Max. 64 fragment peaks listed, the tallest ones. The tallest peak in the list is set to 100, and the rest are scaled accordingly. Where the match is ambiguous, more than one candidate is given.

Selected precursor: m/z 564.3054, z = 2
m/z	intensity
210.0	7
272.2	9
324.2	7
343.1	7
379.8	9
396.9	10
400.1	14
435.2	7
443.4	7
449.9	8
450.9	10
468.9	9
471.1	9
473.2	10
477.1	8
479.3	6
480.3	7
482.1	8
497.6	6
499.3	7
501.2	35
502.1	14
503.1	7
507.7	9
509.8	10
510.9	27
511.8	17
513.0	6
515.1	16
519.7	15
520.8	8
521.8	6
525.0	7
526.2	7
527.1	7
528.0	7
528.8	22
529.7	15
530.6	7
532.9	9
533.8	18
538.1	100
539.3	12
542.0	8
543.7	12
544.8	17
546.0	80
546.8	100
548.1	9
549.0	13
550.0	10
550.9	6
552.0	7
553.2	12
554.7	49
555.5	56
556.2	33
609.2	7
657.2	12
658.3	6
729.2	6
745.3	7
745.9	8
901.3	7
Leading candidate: ELVEGVTGAPR, probability 0.90
Matched intensity: 21%
Backbone bonds with an ion: 5 of 10
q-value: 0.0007
Observed mass: 1126.596 Da
Order not shown by the fragments: E1-E4, G5-V6, P10-R11
Ion assignments: [(272.2, "y2 +PR"), (343.1, "y3 +A"), (400.1, "y4 +G"), (501.2, "y5 +T"), (657.2, "y7 +GV"), (471.1, "b4"), (324.2, "b3-H2O"), (609.2, "b6-H2O"), (555.5, "parent-H2O^2+"), (556.2, "parent-NH3^2+"), (502.1, "y5 isotope"), (658.3, "y7 isotope")]

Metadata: The sample was sourced from Pieris rapae rapae. Conditions of this sample: health: wild-caught adult male. The protease used was trypsin. Which instrument and fragmentation? Orbitrap Fusion Lumos and CID. Fragments were measured at unit resolution, so match them within 0.5 m/z.